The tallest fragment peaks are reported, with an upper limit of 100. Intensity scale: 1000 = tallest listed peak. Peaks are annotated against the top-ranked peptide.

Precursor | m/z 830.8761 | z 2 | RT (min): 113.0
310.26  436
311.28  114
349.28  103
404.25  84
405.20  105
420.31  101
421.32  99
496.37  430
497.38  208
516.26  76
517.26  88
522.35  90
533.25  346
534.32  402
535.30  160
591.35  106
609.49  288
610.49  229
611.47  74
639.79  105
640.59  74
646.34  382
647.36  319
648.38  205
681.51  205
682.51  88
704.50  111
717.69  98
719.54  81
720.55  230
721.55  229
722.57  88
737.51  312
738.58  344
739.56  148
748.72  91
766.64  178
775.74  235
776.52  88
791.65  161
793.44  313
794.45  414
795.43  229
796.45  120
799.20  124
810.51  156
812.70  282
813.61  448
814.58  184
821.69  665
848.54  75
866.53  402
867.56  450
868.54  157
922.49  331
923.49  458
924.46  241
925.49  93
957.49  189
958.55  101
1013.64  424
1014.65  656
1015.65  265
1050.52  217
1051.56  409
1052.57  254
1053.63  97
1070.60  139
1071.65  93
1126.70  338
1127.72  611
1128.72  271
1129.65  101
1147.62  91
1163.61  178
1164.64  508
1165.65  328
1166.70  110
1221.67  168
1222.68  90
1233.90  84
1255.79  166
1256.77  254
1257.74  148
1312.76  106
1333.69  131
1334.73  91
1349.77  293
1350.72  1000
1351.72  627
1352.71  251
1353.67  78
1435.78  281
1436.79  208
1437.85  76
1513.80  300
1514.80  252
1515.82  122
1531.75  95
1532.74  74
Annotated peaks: y2 (349.28), y3 (420.31), y4 (534.32), y6 (810.51), y7 (957.49), y8 (1070.60), b5 (591.35), b6 (704.50), b9 (1127.72), b11 (1312.76), y4-H2O (516.26), y4-NH3 (517.26), y5 or y10^2 (681.51), prec-H2O^2 (821.69), y4+i (535.30), y7+i (958.55), y8+i (1071.65), b9+i (1128.72)
Likeliest peptide: ALDQYLM(+15.99)EFNAC(+71.04)R
Est. probability: 0.70
Next best: n/a
Precursor neutral mass: 1659.738 Da

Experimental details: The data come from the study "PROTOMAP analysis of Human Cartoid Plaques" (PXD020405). Organism: Homo sapiens. The sample: material: carotid atherosclerotic plaque tissue; clinical group: carotid atherosclerosis; method: SDS-PAGE in-gel tryptic digest, label-free LC-MS/MS; fraction: gel band 8. Proteolysis: trypsin. The technique used to fragment the peptides was CID. The fragment scans are low resolution (about ±0.5 m/z).